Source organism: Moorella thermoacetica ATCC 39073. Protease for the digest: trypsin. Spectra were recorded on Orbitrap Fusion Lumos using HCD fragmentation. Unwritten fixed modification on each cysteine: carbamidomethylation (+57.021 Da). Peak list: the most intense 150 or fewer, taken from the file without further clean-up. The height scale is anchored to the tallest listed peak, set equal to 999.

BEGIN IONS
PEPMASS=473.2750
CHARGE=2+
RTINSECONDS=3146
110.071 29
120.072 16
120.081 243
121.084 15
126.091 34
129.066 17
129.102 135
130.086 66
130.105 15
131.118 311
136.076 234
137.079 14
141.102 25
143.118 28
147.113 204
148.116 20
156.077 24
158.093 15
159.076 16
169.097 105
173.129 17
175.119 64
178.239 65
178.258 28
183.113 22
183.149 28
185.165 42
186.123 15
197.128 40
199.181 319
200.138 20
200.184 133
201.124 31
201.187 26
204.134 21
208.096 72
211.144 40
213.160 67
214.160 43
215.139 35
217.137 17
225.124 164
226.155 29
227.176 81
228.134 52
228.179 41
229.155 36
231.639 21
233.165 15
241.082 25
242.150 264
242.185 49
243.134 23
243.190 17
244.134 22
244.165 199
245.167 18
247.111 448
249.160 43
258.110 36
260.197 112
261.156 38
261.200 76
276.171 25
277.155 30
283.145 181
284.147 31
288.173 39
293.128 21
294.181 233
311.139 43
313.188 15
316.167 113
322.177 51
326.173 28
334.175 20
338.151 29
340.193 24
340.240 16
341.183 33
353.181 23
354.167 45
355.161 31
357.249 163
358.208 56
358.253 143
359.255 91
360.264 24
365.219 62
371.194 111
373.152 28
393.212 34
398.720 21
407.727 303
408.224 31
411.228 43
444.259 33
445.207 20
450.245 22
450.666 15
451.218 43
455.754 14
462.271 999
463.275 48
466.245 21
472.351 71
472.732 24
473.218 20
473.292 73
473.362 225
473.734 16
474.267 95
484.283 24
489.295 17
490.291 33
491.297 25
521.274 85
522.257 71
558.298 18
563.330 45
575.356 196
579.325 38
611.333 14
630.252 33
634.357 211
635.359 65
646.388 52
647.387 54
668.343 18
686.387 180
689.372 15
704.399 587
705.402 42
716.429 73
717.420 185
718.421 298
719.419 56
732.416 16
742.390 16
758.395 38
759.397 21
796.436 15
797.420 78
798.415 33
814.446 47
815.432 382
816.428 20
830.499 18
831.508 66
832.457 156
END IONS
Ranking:
#1 LQELPAFK: firm
Chemical formula: C45H72N10O12
Error: +2.5 ppm
Share of listed intensity explained: 46%
Bonds covered: 7 of 7
Annotation:
mz,ion
120.081,F immonium
121.084,F immonium 13C
129.102,y1-H2O
130.086,y1-NH3
130.105,y1-H2O 13C
141.102,internal PA-CO
147.113,y1
148.116,y1 13C
169.097,internal PA
183.149,internal LP-CO
211.144,internal LP
215.139,internal EL-CO
225.124,b2-NH3
231.639,y4^2
242.150,b2
243.134,internal EL
258.110,internal QE
276.171,y2-H2O
277.155,y2-NH3
294.181,y2
316.167,internal PAF
353.181,b3-H2O
354.167,b3-NH3
365.219,y3
371.194,b3
407.727,y7-H2O^2
408.224,y7-H2O^2 13C
444.259,y4-H2O
462.271,y4
463.275,y4 13C
575.356,y5
634.357,b6-H2O
635.359,b6-H2O 13C
686.387,y6-H2O
704.399,y6
705.402,y6 13C
814.446,y7-H2O
815.432,y7-NH3
832.457,y7